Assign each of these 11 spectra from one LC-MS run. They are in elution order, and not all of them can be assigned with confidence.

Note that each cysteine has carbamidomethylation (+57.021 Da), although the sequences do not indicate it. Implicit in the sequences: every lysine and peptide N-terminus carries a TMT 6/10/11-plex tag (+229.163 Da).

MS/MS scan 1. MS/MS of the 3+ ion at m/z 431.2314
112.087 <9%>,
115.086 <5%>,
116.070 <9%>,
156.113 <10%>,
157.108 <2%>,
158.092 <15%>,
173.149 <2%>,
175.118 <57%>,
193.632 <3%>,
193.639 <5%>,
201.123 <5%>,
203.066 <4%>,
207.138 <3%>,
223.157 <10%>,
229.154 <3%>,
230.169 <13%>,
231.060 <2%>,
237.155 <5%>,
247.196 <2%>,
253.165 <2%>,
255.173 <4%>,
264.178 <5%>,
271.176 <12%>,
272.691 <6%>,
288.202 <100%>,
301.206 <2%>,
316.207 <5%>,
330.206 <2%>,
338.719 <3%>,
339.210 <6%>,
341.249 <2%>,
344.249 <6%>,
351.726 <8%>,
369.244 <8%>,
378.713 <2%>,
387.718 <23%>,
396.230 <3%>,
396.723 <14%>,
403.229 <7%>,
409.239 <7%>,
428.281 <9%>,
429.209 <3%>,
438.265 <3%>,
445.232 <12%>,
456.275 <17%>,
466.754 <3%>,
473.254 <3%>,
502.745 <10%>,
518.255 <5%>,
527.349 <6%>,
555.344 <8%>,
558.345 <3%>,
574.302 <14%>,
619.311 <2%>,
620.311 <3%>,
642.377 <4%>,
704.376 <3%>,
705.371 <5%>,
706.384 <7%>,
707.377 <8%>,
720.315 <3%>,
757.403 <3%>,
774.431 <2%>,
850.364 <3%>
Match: RSVSDN[+0.9840]DIR
ID confidence: high, 99%
Ions assigned:
112.087  immonium R-NH3
157.108  y1-H2O
158.092  y1-NH3
175.118  y1
193.639  b1++
203.066  int(SD)
230.169  cleaved tag
231.060  int(DN[+0.9840])
237.155  b2++
271.176  y2-NH3
288.202  y2
330.206  b4++
378.713  b5-H2O++
387.718  b5++
403.229  y3
445.232  b6++
456.275  b2-NH3
502.745  b7++
518.255  y4
555.344  b3-NH3
642.377  b4-NH3
720.315  y6
757.403  b5-NH3
774.431  b5

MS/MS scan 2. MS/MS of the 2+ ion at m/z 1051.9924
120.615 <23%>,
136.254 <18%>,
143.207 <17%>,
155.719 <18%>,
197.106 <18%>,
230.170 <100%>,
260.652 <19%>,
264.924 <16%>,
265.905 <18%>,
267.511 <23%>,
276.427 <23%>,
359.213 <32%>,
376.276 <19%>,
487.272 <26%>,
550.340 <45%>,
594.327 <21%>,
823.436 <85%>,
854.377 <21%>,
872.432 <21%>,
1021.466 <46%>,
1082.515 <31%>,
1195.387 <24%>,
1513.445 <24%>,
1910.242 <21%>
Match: EQSGSSTN[+0.9840]GSN[+0.9840]GSESSK
ID confidence: fairly high, 90%
Ions assigned:
230.170  cleaved tag
359.213  b1
376.276  y1
487.272  b2
550.340  y3
823.436  y6
1021.466  b8
1082.515  y9

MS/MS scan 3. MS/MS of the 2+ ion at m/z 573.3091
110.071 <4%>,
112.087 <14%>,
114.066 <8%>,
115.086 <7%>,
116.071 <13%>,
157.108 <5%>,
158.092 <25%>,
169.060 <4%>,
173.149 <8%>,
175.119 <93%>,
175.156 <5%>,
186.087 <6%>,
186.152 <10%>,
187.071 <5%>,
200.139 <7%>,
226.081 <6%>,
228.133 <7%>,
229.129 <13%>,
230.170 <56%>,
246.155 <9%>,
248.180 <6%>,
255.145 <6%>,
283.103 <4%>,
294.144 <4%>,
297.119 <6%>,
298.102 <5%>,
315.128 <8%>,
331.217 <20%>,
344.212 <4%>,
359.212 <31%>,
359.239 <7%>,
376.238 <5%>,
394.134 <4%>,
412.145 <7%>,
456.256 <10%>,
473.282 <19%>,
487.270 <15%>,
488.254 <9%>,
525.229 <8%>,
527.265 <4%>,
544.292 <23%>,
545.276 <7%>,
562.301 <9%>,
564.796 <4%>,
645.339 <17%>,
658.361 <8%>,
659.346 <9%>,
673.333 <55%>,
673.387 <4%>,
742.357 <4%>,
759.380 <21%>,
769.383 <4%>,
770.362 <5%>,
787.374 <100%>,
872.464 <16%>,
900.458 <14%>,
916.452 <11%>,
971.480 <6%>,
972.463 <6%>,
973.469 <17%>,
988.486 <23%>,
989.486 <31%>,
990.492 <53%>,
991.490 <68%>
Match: EQGQ[+0.9840]NLAR
ID confidence: medium, 65%
Also possible: EQ[+0.9840]GQNLAR (very low, 30%)
Ions assigned for the first candidate:
112.087  immonium R-NH3
157.108  y1-H2O
158.092  y1-NH3
175.119  y1
186.087  int(QG)
187.071  int(GQ[+0.9840])
200.139  int(NL-CO)
228.133  int(NL)
229.129  y2-NH3
230.170  cleaved tag
246.155  y2
315.128  int(QGQ[+0.9840])
331.217  a1
359.212  b1
359.239  y3
456.256  y4-NH3
473.282  y4
487.270  b2
527.265  b3-NH3
544.292  b3
564.796  precursor-NH3++
645.339  a4
659.346  y6
673.333  b4
759.380  a5
787.374  b5
872.464  a6
900.458  b6

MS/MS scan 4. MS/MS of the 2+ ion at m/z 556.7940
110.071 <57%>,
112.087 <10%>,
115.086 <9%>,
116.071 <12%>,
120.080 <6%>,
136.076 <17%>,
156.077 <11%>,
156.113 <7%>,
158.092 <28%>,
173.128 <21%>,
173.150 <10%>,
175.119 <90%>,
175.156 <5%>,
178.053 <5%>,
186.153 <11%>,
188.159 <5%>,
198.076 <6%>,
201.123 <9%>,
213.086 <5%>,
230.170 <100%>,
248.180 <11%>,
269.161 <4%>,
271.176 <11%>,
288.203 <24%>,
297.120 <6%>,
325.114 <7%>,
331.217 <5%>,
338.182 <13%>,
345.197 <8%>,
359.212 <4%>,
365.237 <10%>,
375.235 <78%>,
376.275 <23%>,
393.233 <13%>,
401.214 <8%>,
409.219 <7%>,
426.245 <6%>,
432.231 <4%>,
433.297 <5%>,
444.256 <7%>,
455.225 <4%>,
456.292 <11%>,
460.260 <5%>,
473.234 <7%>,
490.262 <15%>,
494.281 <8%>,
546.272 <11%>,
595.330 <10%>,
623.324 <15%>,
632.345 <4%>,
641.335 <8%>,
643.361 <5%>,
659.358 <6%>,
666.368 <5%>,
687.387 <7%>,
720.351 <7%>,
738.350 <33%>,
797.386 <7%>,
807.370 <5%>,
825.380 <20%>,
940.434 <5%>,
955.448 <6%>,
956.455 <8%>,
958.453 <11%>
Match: YTEN[+0.9840]SLR
ID confidence: high, 99%
Ions assigned:
112.087  immonium R-NH3
136.076  immonium Y
158.092  y1-NH3
173.128  int(SL-CO)
175.119  y1
201.123  int(SL)
230.170  cleaved tag
271.176  y2-NH3
288.203  y2
365.237  a1
375.235  y3
393.233  b1
473.234  y4-NH3
490.262  y4
494.281  b2
595.330  a3
623.324  b3
720.351  y6
738.350  b4
797.386  a5
807.370  b5-H2O
825.380  b5

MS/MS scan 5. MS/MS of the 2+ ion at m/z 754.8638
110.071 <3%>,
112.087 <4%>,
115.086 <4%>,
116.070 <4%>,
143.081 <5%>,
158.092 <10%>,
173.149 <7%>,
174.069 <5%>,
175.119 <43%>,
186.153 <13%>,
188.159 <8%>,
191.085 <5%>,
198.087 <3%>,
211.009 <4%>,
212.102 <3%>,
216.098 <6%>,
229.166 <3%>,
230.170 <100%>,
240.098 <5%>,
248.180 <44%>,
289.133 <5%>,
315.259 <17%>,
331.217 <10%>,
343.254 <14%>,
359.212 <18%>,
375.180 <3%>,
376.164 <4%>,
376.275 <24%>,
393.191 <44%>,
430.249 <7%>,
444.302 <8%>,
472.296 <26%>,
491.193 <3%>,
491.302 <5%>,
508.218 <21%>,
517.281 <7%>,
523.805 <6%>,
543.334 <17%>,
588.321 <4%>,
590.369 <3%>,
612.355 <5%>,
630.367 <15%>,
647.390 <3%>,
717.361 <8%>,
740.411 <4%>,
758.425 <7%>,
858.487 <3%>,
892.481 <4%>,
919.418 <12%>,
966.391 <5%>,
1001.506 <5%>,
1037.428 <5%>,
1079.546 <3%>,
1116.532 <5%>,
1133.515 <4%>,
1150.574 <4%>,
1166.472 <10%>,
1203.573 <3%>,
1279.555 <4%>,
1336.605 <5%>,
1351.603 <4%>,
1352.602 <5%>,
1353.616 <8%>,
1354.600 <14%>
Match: IQ[+0.9840]ASQQDDSMR
ID confidence: high, 99%
Ions assigned:
112.087  immonium R-NH3
158.092  y1-NH3
175.119  y1
198.087  int(SQ-H2O)
216.098  int(SQ)
230.170  cleaved tag
289.133  y2-NH3
315.259  a1
343.254  b1
375.180  y3-H2O
376.164  y3-NH3
393.191  y3
444.302  a2
472.296  b2
491.193  y4-NH3
508.218  y4
543.334  b3
612.355  b4-H2O
630.367  b4
740.411  b5-H2O
758.425  b5
966.391  y8
1001.506  b7
1037.428  y9
1116.532  b8
1166.472  y10
1203.573  b9

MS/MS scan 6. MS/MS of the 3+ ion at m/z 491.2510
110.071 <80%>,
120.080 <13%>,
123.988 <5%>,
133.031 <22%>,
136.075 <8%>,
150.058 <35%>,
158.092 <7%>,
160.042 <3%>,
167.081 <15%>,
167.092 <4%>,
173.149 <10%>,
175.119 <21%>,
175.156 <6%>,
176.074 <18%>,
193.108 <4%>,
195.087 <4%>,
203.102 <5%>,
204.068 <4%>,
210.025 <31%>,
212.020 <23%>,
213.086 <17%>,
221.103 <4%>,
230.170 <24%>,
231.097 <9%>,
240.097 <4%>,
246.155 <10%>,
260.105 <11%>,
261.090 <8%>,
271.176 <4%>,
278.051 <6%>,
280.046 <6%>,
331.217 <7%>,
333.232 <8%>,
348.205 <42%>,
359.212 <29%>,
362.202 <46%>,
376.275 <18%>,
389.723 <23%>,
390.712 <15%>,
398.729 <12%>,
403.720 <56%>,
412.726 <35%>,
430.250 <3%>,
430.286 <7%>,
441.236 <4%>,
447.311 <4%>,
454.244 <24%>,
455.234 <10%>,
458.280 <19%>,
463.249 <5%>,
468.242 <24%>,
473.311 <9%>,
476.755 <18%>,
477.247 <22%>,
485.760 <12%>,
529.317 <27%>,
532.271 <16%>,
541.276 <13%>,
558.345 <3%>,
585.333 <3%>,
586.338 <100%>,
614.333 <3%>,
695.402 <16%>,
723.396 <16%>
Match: EVAGHTEQLQM
ID confidence: high, 99%
Ions assigned:
110.071  immonium H
150.058  y1
167.092  int(GH-CO)
195.087  int(GH)
203.102  int(TE-CO)
213.086  int(TE-H2O)
230.170  cleaved tag
231.097  int(TE)
260.105  y2-H2O
261.090  y2-NH3
331.217  a1
359.212  b1
362.202  b5++
403.720  b6-H2O++
412.726  b6++
430.286  a2
458.280  b2
468.242  b7-H2O++
477.247  b7++
529.317  b3
532.271  b8-H2O++
541.276  b8++
558.345  a4
586.338  b4
695.402  a5
723.396  b5

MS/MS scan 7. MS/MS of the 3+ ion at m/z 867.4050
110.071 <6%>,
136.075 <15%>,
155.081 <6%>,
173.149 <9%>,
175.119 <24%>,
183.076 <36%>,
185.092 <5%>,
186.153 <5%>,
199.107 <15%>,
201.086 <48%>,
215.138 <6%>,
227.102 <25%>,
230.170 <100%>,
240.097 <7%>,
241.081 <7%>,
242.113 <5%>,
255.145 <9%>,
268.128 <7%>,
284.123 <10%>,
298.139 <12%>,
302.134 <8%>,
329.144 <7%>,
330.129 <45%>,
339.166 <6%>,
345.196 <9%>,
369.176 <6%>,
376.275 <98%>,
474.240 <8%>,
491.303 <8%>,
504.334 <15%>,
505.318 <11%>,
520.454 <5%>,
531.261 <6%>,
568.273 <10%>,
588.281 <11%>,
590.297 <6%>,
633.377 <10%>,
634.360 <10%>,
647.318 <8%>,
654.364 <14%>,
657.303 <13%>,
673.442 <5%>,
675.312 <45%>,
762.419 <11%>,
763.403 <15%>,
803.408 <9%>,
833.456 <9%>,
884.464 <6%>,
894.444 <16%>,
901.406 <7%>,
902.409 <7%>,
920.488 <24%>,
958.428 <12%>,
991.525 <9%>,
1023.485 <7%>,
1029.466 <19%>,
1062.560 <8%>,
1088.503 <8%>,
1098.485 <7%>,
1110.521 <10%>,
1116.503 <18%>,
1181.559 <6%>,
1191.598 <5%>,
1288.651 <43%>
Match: DEGGSPEGASP[+15.9949]STASEMEEEK with an M+2 precursor
ID confidence: fairly high, 90%
Ions assigned:
230.170  cleaved tag
242.113  int(GSP)
284.123  int(PEG)
302.134  int(P[+15.9949]ST)
329.144  int(GASP[+15.9949])
345.196  b1
376.275  y1
474.240  b2
505.318  y2
531.261  b3
588.281  b4
634.360  y3
647.318  a5
657.303  b5-H2O
675.312  b5
763.403  y4
894.444  y5
901.406  b7
902.409  b7 M+1
958.428  b8
1023.485  y6
1029.466  b9
1088.503  a10
1098.485  b10-H2O
1110.521  y7
1116.503  b10
1181.559  y8

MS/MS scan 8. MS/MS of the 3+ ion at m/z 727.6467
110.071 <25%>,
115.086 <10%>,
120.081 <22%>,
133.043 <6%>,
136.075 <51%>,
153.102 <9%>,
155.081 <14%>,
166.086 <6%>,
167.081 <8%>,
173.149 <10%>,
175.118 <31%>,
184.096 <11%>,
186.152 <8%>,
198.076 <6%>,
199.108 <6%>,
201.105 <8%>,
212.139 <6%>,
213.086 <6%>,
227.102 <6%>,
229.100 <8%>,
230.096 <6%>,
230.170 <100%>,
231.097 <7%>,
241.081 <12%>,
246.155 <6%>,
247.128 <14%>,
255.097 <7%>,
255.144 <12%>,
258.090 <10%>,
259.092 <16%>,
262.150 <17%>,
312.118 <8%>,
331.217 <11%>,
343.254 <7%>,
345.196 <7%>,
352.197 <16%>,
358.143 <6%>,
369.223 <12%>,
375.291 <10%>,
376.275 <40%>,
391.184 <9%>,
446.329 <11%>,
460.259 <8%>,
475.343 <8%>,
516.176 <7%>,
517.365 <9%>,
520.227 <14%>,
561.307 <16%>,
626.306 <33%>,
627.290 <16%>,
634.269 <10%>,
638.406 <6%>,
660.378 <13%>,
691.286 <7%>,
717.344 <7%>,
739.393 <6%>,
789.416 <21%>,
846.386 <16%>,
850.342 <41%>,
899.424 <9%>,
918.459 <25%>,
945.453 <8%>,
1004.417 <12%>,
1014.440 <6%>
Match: CEN[+0.9840]TDPGYN[+0.9840]CLPCPPR
ID confidence: low, 50%
Also possible: anything else (low, 50%)
Ions assigned:
133.043  immonium C(cam)
136.075  immonium Y
175.118  y1
230.170  cleaved tag
255.144  y2-NH3
352.197  y3-NH3
369.223  y3
626.306  y5
634.269  b3
739.393  y6
850.342  b5
899.424  y7
1004.417  b7
1014.440  y8

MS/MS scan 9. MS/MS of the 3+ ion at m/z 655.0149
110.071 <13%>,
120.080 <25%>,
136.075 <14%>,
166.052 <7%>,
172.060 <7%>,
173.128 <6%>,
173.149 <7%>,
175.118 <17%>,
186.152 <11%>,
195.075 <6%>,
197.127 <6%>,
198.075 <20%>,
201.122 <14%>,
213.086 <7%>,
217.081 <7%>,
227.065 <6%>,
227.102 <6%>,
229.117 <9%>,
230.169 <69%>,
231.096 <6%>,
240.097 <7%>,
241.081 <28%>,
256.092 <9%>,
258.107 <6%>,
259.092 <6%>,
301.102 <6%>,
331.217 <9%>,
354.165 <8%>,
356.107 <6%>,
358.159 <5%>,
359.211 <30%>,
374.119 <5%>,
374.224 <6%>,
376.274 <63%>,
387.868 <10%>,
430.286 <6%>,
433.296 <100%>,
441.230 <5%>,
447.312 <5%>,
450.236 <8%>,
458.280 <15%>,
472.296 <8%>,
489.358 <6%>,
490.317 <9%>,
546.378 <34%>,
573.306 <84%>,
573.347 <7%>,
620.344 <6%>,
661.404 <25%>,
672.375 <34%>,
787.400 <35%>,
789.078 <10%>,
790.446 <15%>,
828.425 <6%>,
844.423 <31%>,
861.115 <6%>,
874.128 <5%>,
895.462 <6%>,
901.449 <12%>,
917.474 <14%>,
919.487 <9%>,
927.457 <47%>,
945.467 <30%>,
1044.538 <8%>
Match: EVDVDGTVEEDLGK
ID confidence: high, 99%
Ions assigned:
173.128  int(TV-CO)
201.122  int(TV)
229.117  int(VE)
230.169  cleaved tag
231.096  int(EE-CO)
241.081  int(EE-H2O)
259.092  int(EE)
331.217  a1
356.107  int(EED-H2O)
358.159  int(VEE)
359.211  b1
374.119  int(EED)
376.274  y1
430.286  a2
433.296  y2
458.280  b2
546.378  y3
573.306  b3
661.404  y4
672.375  b4
787.400  b5
790.446  y5
844.423  b6
917.474  a7
919.487  y6
927.457  b7-H2O
945.467  b7
1044.538  b8

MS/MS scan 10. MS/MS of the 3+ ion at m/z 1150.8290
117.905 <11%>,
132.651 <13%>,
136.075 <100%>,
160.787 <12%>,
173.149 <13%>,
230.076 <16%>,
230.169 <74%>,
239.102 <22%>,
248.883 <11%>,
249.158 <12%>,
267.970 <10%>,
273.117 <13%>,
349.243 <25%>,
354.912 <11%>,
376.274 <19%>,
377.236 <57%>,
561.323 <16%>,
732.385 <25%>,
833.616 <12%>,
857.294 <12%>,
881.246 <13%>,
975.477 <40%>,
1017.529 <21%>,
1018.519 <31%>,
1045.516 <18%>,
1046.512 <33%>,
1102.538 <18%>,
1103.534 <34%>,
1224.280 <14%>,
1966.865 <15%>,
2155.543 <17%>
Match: FPSGNQ[+0.9840]GGAGPSQGSGGGTGGSVYTEDNDDDLYG
ID confidence: low, 50%
Also possible: FPSGN[+0.9840]QGGAGPSQGSGGGTGGSVYTEDNDDDLYG (very low, 5%); anything else (low, 45%)
Ions assigned for the first candidate:
136.075  immonium Y
230.076  int(DN)
230.169  cleaved tag
239.102  y2
273.117  int(SQG)
349.243  a1
377.236  b1
561.323  b3
732.385  b5
975.477  b8
1018.519  a9
1046.512  b9
1103.534  b10

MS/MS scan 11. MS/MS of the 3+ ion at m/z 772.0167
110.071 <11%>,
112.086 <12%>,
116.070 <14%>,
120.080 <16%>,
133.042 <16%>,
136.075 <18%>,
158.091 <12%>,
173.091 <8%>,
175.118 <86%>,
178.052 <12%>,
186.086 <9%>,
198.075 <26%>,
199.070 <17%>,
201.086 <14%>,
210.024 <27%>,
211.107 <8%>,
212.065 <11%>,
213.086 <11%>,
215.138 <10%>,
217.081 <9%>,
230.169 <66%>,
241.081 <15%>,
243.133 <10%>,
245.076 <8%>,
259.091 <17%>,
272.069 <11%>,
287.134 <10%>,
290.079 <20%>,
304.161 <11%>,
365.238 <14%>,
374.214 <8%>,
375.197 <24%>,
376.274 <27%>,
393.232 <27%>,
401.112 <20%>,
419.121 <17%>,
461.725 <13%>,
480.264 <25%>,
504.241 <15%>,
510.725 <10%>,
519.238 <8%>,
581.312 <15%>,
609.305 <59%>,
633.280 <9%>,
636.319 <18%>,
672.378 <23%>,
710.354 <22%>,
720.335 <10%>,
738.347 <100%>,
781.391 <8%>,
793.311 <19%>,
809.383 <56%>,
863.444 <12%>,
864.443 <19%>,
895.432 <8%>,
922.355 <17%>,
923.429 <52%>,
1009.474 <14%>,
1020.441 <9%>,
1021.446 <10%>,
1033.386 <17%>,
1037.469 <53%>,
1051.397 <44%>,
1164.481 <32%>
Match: YSEEANNLIEECEQ[+0.9840]AER
ID confidence: high, 99%
Ions assigned:
112.086  immonium R-NH3
133.042  immonium C(cam)
136.075  immonium Y
158.091  y1-NH3
173.091  int(EA-CO)
175.118  y1
186.086  int(AN)
199.070  int(SE-H2O)
201.086  int(EA)
215.138  int(IE-CO)
217.081  int(SE)
230.169  cleaved tag
241.081  int(EE-H2O)
243.133  int(IE)
259.091  int(EE)
272.069  int(EC-H2O)
287.134  y2-NH3
290.079  int(EC)
304.161  y2
365.238  a1
375.197  y3
393.232  b1
401.112  int(EEC-H2O)
419.121  int(EEC)
480.264  b2
504.241  y4
581.312  a3
609.305  b3
633.280  y5
710.354  a4
720.335  b4-H2O
738.347  b4
781.391  a5
793.311  y6
809.383  b5
895.432  a6
922.355  y7
923.429  b6
1009.474  a7
1020.441  b7-NH3
1021.446  b7-NH3 M+1
1033.386  y8-H2O
1037.469  b7
1051.397  y8
1164.481  y9

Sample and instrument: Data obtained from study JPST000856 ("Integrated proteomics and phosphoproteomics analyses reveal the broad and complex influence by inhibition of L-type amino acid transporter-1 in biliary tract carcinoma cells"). In terms of species, the sample is from Homo sapiens. Experimental condition: strain: HuCCT1; material: biliary tract cancer cells; extract: whole proteome. Enzyme: trypsin. Spectra were acquired on Q Exactive.